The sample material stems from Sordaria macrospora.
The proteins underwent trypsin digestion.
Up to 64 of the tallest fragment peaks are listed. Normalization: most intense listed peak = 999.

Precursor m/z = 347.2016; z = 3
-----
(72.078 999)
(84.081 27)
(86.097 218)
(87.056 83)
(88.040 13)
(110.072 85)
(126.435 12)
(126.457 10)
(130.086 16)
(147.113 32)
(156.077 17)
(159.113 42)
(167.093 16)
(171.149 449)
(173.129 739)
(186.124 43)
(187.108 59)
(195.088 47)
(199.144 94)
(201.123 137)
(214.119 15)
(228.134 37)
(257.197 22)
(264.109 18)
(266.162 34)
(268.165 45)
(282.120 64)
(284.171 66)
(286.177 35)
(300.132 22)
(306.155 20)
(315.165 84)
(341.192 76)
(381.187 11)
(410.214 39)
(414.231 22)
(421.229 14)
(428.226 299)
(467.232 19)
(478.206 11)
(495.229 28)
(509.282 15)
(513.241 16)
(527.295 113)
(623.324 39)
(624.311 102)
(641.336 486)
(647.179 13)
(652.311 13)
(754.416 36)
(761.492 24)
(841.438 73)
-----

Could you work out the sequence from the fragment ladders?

Precursor m/z = 347.2016, charge = 3+, neutral mass = 1038.583 Da.

Reading from the C-terminal end, the y series starts at water plus a proton (19.018):
y1 147.113: +128.095 = K
y2 284.171: +137.058 = H
y3 341.192: +57.021 = G
y4 428.226: +87.034 = S
y5 527.295: +99.069 = V
y6 641.336: +114.041 = N
y7 754.416: +113.080 = L/I
y8 841.438: +87.022 = S
Difference between MH+ and the last y ion: 198.15 = a mass that would fit V + V

Start at 1.007 (a proton) and follow the b series from the N-terminus:
b2 199.144: +198.137 = a mass that would fit V + V
b3 286.177: +87.033 = S

These steps get as far as (198.137 Da)SLNVSGHK, leaving the gaps open. Each L may be isoleucine.

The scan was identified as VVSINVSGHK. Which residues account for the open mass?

Gap 198.137 -> VV (198.137)
Calculated mass 1038.582 Da; observed 1038.583 Da.

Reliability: very high
Interpreted peaks: 147.113 [y_1] | 284.171 [y_2] | 341.192 [y_3] | 428.226 [y_4] | 527.295 [y_5] | 641.336 [y_6] | 754.416 [y_7] | 841.438 [y_8] | 421.229 [y_8++] | 199.144 [b_2] | 286.177 [b_3] | 130.086 [y_1-NH3] | 266.162 [y_2-H2O] | 410.214 [y_4-H2O] | 509.282 [y_5-H2O] | 623.324 [y_6-H2O] | 624.311 [y_6-NH3] | 268.165 [b_3-H2O] | 171.149 [a_2] | 159.113 [int. VS-CO] | 167.093 [int. GH-CO] | 173.129 [int. SI-CO] | 186.124 [int. NV-CO] | 187.108 [int. VS] | 195.088 [int. GH] | 201.123 [int. SI] | 214.119 [int. NV] | 228.134 [int. IN] | 264.109 [int. SGH-H2O] | 282.120 [int. SGH] | 315.165 [int. SIN] | 381.187 [int. VSGH] | 414.231 [int. VSIN] | 72.078 [imm(V)] | 84.081 [imm(K-NH3)] | 86.097 [imm(L/I)] | 87.056 [imm(N)] | 110.072 [imm(H)]